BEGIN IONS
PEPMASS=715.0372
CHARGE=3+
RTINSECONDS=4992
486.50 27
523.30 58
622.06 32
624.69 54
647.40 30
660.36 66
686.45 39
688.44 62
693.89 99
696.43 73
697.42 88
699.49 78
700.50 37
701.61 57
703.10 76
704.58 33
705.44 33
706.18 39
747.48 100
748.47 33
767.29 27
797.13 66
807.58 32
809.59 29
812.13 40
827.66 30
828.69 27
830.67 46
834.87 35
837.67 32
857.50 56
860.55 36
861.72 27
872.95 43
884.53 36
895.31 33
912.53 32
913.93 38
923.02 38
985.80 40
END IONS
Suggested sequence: VSIPRDIMIEELSHFSNR (90%)
Mods: none | Formula: C93H151N27O29S | Calculated mass: 2142.0892 Da | Intensity explained: 21% | Protein match: Myozenin-2 (Myoz2, Q9JJW5) | Organism: Mus musculus | Measured neutral mass: 2142.090 Da | Order not fixed by the main ion series: V1-M8, I9-E11, S16-R18
What each peak is: y4 523.30; y16-H2O+++ or y16-NH3+++ 647.40; y5 660.36; y6 747.48; y6 M+1 748.47; y7 860.55; b15++ 884.53; b8 912.53

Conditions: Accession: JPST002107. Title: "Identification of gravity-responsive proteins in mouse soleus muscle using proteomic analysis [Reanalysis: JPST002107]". Organism(s): Mus musculus. The digesting enzyme was trypsin. MS/MS on LTQ Orbitrap Elite, fragmentation by CID. Fragment m/z values are accurate only to about 0.5.